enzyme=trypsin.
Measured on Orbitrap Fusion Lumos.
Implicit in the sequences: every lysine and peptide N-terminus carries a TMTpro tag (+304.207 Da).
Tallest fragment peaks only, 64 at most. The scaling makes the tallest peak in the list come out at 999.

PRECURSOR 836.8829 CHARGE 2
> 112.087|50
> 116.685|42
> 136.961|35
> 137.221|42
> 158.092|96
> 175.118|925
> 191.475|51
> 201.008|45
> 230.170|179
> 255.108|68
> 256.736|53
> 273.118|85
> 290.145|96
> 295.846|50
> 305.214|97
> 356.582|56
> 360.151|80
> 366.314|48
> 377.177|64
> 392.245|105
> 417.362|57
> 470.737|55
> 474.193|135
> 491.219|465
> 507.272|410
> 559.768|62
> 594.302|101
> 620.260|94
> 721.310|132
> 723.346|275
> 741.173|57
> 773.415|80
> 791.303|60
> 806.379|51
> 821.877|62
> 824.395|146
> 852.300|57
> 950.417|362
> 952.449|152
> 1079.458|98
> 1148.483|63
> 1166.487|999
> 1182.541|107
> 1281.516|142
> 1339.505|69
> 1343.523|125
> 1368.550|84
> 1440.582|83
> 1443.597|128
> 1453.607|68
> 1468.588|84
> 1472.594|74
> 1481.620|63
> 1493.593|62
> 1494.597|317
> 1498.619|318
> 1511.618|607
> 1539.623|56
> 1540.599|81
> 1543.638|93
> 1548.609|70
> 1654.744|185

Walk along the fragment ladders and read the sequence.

The 2+ precursor at m/z 836.8829 corresponds to a neutral mass of 1671.751 Da.

y series from the C-terminal end, starting value H2O + H+ (19.018):
y1 175.118: +156.100 = R
y2 290.145: +115.027 = D
y3 377.177: +87.032 = S
y4 491.219: +114.042 = N
y5 620.260: +129.041 = E
y6 721.310: +101.050 = T
y8 950.417: +229.107 = possibly Q + T (order not shown)
y9 1079.458: +129.041 = E
y10 1166.487: +87.029 = S
y11 1281.516: +115.029 = D
Last y ion to whole peptide (MH+): 391.24 = S with the terminal +304.21

From a start of one proton (1.007), the b ions read from the N-terminal end:
b1 392.245: +391.238 = S with the terminal +304.21
b2 507.272: +115.027 = D
b3 594.302: +87.030 = S
b4 723.346: +129.044 = E
b5 824.395: +101.049 = T
b6 952.449: +128.054 = Q
b8 1182.541: +230.092 = possibly E + T, or M + V (order not shown)

Peptide matched to the spectrum: SDSETQTENSDR, computed mass 1671.751 Da.

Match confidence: 0.99
Explained peaks: imm R-NH3 112.087 | y1-NH3 158.092 | y1 175.118 | y2-NH3 273.118 | y2 290.145 | cleaved tag 305.214 | y3-NH3 360.151 | y3 377.177 | b1 392.245 | y4-NH3 474.193 | y4 491.219 | b2 507.272 | b3 594.302 | y5 620.260 | y6 721.310 | b4 723.346 | b5-H2O 806.379 | b5 824.395 | y8 950.417 | b6 952.449 | y9 1079.458 | y10-H2O 1148.483 | y10 1166.487 | b8 1182.541 | y11 1281.516 | b11-NH3 1481.620